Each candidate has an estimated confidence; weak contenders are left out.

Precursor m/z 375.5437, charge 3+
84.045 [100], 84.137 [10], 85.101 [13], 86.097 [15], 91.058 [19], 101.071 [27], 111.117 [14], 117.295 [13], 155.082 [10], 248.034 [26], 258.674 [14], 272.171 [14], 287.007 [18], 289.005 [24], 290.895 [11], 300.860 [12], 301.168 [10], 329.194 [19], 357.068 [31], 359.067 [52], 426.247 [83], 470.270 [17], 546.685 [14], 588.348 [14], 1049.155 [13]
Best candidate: VRVDTQPGPR 0.90
Modified residues: none; Precursor mass error: -0.5 ppm; Explained intensity: 44%; Source protein: Ribosomal protein L27 (CHLRE_01g053600v5, A0A2K3E880); Species: Chlamydomonas reinhardtii; Order not shown by the fragments: V1-D4, T5-Q6, P9-R10
Ion assignments: 84.05: imm. Q-NH3, 101.07: imm. Q, 272.17: y2, 329.19: y3, 426.25: y4, 470.27: b4

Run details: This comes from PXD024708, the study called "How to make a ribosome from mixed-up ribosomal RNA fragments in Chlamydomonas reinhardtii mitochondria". Origin (species): Chlamydomonas reinhardtii. The proteins underwent trypsin digestion. The experiment used Q Exactive as its mass spectrometer.